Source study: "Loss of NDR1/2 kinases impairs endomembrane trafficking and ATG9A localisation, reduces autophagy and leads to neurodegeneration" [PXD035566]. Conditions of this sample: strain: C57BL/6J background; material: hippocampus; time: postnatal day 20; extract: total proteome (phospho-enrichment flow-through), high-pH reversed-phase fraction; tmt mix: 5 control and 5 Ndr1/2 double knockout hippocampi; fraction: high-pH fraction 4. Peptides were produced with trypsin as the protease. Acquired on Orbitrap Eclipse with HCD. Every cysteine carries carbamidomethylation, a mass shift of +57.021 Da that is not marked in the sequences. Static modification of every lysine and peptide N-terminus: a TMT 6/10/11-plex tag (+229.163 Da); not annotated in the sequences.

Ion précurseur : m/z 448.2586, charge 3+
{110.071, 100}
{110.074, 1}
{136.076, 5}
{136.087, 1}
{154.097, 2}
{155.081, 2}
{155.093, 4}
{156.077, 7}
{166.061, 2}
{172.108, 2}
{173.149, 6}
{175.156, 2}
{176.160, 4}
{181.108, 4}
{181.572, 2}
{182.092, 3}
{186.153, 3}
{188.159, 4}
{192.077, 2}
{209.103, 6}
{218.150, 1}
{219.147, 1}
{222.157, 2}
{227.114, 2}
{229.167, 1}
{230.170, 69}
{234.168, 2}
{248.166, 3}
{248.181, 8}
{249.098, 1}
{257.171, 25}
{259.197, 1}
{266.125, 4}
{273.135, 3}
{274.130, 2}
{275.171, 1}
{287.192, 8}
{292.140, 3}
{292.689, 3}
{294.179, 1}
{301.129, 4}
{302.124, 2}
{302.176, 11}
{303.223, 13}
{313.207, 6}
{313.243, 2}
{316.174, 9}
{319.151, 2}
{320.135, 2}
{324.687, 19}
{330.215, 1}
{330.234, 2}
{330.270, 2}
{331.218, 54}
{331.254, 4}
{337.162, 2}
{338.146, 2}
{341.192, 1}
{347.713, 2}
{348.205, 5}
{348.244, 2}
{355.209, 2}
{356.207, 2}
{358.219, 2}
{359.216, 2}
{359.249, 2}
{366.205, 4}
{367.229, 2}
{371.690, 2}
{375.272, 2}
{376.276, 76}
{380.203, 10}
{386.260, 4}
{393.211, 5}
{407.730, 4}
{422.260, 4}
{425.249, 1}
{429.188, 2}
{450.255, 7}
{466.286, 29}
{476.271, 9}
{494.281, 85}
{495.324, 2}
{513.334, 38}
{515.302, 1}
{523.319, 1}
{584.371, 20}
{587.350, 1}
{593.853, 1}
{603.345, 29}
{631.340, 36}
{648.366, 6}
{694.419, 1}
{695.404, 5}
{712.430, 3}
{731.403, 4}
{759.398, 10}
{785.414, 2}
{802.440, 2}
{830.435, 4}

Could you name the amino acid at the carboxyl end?
Lysine (K)

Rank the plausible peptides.
TYHQAHK
ID confidence: 99%

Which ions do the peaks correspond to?
immonium H: 110.071
immonium Y: 136.076
int(AH-CO): 181.108
int(AH): 209.103
cleaved tag: 230.170
y2++: 257.171
int(HQ): 266.125
int(YH-CO): 273.135
y3++: 292.689
int(YH): 301.129
a1: 303.223
b3++: 316.174
b1: 331.218
int(HQA): 337.162
y4-NH3++: 348.205
y1-NH3: 359.249
b4-NH3++: 371.690
y1: 376.276
b4++: 380.203
y5++: 425.249
int(YHQ): 429.188
a2: 466.286
b2-H2O: 476.271
b2: 494.281
y2-H2O: 495.324
y2: 513.334
y3: 584.371
a3: 603.345
b3: 631.340
y4-H2O: 694.419
y4-NH3: 695.404
y4: 712.430
a4: 731.403
b4: 759.398
a5: 802.440
b5: 830.435

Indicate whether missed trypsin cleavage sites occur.
Zero missed sites.

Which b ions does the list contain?
b1, b2, b3, b4 and b5.

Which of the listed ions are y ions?
y1, y2, y3, y4 and y5.